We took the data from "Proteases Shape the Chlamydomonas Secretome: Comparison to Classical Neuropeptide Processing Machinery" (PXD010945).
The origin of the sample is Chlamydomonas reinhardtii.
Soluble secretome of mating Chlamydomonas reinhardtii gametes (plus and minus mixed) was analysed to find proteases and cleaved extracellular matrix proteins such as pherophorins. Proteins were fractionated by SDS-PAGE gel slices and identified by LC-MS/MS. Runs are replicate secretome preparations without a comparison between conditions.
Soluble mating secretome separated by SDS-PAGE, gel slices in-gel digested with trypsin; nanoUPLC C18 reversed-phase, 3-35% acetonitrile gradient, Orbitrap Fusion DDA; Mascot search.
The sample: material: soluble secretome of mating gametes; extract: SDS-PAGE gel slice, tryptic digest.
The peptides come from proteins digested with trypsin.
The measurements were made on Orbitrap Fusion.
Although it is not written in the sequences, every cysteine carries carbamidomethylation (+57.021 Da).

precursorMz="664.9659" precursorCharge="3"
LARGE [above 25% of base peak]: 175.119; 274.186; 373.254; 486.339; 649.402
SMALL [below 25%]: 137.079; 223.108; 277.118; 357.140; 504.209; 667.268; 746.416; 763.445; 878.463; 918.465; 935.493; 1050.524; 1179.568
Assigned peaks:
| m/z | ion |
|---|---|
| 175.119 | y(1) |
| 274.186 | y(2) |
| 373.254 | y(3) |
| 486.339 | y(4) |
| 649.402 | y(5) |
| 763.445 | y(6) |
| 878.463 | y(7) |
| 935.493 | y(8) |
| 1050.524 | y(9) |
| 1179.568 | y(10) |
| 746.416 | y(6)-NH3 |
| 918.465 | y(8)-NH3 |
| 667.268 | b(6)-H2O |
| 223.108 | a(2) |
| 277.118 | internal EF |
Sequence: YSGTEFEEDGDNYIVVR
P(correct): 99%
PTMs: none
Calculated mass: 1991.8749 Da
Share of listed intensity explained: 95%
Bond coverage: 10 of 16
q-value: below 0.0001
Measured neutral mass: 1991.876 Da
Stretches of unproven order: Y1-E7